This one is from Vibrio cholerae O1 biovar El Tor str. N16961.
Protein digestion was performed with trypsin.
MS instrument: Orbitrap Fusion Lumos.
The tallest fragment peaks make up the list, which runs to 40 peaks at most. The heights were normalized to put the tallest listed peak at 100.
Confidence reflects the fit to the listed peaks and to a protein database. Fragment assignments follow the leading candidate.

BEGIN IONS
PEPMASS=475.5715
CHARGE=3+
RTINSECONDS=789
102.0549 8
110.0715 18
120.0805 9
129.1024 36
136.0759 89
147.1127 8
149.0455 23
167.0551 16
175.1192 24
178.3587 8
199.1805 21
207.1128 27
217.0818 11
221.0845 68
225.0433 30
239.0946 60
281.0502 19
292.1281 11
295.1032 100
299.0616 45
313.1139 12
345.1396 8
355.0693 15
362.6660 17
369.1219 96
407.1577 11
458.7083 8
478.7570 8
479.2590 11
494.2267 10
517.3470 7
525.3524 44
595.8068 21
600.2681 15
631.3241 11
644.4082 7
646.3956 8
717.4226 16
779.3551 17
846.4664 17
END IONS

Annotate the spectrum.
y1 at 175.1192 | y4 at 517.3470 | y5 at 646.3956 | y6 at 717.4226 | y7 at 846.4664 | y10++ at 595.8068 | y11++ at 631.3241 | y8-H2O++ at 478.7570 | y8-NH3++ at 479.2590 | a2 at 207.1128 | internal SEQ at 345.1396 | imm E at 102.0549 | imm Y at 136.0759

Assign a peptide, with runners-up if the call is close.
1) YASEQEAEITKR (prob. 0.99)